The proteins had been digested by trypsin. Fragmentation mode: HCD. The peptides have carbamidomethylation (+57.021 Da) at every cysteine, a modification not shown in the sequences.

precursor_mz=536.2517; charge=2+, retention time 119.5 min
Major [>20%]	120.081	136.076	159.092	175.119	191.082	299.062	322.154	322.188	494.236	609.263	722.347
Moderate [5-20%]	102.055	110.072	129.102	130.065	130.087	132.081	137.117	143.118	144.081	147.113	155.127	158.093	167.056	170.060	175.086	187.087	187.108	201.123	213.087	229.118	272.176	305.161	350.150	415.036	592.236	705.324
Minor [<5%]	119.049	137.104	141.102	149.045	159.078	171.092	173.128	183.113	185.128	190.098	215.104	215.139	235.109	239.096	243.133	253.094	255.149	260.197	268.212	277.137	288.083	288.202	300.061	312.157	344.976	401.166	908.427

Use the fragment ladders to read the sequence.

The precursor ion (m/z 536.2517, charge 2+) has a neutral mass of 1070.489 Da.

y series, read from the C-terminus, beginning at water plus a proton (19.018):
y1 175.119: +156.101 = R
y2 322.188: +147.069 = F
y4 494.236: +172.048 = a gap that could be D + G
y5 609.263: +115.027 = perhaps D
y6 722.347: +113.084 = L/I
y7 908.427: +186.080 = W
Interval from the last y ion to the full peptide (MH+): 163.07 = Y

Combined: YWL<115.027><172.048>FR. These steps give only the mass of each gap. L = Leu or Ile.

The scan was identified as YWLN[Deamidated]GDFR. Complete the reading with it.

Gap 115.027 -> N[Deamidated] (115.027)
Gap 172.048 -> GD (172.048)
Whole peptide: calculated 1070.482 Da, measured 1070.489.

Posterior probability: 99%
Identified fragments:
| m/z | ion |
|---|---|
| 120.081 | imm(F) |
| 136.076 | imm(Y) |
| 158.093 | y1-NH3 |
| 159.092 | imm(W) |
| 175.119 | y1 |
| 201.123 | int. LN[Deamidated]-CO |
| 229.118 | int. LN[Deamidated] |
| 288.083 | int. N[Deamidated]GD |
| 305.161 | y2-NH3 |
| 322.154 | a2 |
| 322.188 | y2 |
| 350.150 | b2 |
| 401.166 | int. LN[Deamidated]GD |
| 494.236 | y4 |
| 592.236 | y5-NH3 |
| 609.263 | y5 |
| 705.324 | y6-NH3 |
| 722.347 | y6 |
| 908.427 | y7 |